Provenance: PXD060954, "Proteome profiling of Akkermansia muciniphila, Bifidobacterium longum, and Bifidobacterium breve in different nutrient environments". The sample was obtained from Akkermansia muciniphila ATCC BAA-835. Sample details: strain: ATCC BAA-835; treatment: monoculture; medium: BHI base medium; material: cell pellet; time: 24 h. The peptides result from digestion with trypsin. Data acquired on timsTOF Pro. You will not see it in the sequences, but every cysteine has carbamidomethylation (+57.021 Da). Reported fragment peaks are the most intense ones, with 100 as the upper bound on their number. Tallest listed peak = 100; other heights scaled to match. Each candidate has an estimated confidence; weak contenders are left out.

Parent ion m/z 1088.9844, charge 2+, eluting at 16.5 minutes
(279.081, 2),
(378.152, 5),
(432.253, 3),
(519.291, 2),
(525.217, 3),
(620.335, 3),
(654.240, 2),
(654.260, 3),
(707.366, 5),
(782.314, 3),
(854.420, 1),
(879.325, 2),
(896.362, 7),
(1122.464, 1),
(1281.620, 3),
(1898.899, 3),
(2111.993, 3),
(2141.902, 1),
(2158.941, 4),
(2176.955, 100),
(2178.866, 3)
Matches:
1. M(ox)MVFEQNPESNFSTSGTVR (prob. 50%)
2. MM(ox)VFEQNPESNFSTSGTVR (prob. 50%)
Positional isomers that this scan does not fully resolve.
Source protein: Lipoprotein (Amuc_1622, B2ULZ8)
Residues: 67-85
Organism: Akkermansia muciniphila
Precursor neutral mass: 2175.954 Da
Peak annotations, assuming the first:
b2	279.081
b3	378.152
y4	432.253
y5	519.291
b4	525.217
y6	620.335
b5	654.260
y7	707.366
b6	782.314
y8	854.420
b7-NH3	879.325
b7	896.362
b9	1122.464
y12	1281.620
y17	1898.899
precursor	2176.955